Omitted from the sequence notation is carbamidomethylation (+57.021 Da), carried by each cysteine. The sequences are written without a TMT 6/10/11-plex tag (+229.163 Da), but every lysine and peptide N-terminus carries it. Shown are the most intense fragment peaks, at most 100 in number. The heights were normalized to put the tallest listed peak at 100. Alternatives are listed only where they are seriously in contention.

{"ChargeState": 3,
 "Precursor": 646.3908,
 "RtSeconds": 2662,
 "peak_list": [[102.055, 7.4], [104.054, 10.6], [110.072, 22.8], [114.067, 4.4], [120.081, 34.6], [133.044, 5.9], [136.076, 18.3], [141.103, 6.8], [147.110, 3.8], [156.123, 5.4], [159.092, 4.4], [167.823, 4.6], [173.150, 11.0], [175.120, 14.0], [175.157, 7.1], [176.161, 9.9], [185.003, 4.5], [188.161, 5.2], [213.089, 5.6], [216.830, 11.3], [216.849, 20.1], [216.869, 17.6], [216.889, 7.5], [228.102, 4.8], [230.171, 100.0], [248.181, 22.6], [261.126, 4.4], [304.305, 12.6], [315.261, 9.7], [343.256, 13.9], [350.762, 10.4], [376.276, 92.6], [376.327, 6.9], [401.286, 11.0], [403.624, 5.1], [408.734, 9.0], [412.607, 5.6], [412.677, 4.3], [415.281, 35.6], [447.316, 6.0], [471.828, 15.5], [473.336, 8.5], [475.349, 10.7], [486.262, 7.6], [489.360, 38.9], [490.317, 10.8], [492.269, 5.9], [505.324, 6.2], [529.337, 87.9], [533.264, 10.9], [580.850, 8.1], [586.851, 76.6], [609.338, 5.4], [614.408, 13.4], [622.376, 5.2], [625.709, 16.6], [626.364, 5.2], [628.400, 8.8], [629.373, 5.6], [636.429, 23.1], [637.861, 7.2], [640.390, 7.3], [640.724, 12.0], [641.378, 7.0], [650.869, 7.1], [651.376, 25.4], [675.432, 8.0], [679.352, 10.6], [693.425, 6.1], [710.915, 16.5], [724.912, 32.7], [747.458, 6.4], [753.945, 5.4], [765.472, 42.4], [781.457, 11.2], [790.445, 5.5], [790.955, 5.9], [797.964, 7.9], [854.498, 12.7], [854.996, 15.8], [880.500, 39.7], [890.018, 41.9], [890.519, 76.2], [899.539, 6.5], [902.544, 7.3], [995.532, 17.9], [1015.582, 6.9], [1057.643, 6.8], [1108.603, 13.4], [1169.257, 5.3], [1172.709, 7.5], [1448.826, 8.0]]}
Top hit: LKEIDDEFIK 99%
Modified residues: only the fixed ones
Chemical formula: C81[13C]12H152N15[15N]3O25
Mass error: +0.8 ppm
Bond coverage: 9 of 9
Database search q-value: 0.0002
Protein match: Atlastin-1 (Atl1, Q6PST4)
Organism: Rattus norvegicus
What each peak is:
102.055 → Imm-E
120.081 → Imm-F
230.171 → whole tag
315.261 → a1
343.256 → b1
350.762 → b2 2+
376.276 → y1
415.281 → b3 2+
471.828 → b4 2+
489.360 → y2
529.337 → b5 2+
586.851 → b6 2+
636.429 → y3
640.390 → p-H2O 3+
640.724 → p-NH3 3+
651.376 → b7 2+
724.912 → b8 2+
747.458 → y4-H2O
765.472 → y4
781.457 → b9 2+
797.964 → y9 2+
880.500 → y5
995.532 → y6
1108.603 → y7
1172.709 → b6
1448.826 → b8

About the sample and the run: The material is from Rattus norvegicus. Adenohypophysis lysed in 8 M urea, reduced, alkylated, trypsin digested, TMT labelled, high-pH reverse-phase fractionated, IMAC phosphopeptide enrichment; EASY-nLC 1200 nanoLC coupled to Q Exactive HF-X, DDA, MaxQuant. Conditions of this sample: material: adenohypophysis; multiplexed conditions: negative control and GnRH (gonadorelin) treated. Digestion: trypsin. Fragmentation was done with HCD.